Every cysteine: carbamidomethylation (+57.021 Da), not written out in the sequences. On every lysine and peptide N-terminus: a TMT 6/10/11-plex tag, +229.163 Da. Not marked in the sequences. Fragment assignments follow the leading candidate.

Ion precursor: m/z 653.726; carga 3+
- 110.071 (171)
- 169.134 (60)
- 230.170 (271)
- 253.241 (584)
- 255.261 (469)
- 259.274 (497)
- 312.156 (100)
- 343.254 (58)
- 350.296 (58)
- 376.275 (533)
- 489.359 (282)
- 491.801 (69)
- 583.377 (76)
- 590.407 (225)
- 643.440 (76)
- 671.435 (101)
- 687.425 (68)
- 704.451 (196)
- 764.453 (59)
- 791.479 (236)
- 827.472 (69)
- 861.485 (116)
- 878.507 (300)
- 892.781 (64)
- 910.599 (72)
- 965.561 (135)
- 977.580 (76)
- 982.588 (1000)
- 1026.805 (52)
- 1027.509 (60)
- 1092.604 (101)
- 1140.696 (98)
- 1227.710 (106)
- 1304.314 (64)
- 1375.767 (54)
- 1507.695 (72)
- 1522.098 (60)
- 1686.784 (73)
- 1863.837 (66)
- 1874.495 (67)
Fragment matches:
- y1, 376.275
- y2, 489.359
- y3, 590.407
- y4, 704.451
- y5, 791.479
- y6, 878.507
- y7, 977.580
- y8, 1092.604
- b4, 671.435
- b7, 982.588
- b7²⁺, 491.801
- y4-NH3, 687.425
- y6-NH3, 861.485
- b3-NH3, 583.377
- b7-NH3, 965.561
- a4, 643.440
- int PVD, 312.156
- cleaved tag, 230.170
Proposed sequence: RLTAPVDVSSNTLK 0.98
Chemical formula: C80[13C]8H153N21[15N]2O26; Calculated mass: 1958.1566 Da; Intensity explained: 57%; Bond coverage: 9 of 13; Source protein: LTD domain-containing protein (MGAL_10B025541, A0A8B6BUK4); Residues: 595-608; Neutral mass: 1958.156 Da; Residues the ladder does not order: R1-A4, P5-V6

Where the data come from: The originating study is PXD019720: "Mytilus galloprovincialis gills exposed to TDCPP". Species sampled: Mytilus galloprovincialis. Experimental condition: run type: fraction series; material: gills; mixed conditions: control, solvent control (acetone) and TDCPP 10 µg/L at 7 and 28 days; extract: high pH reversed-phase peptide fraction; fraction: fraction 7. Proteolytic enzyme: trypsin. Acquisition was done on LTQ Orbitrap Elite.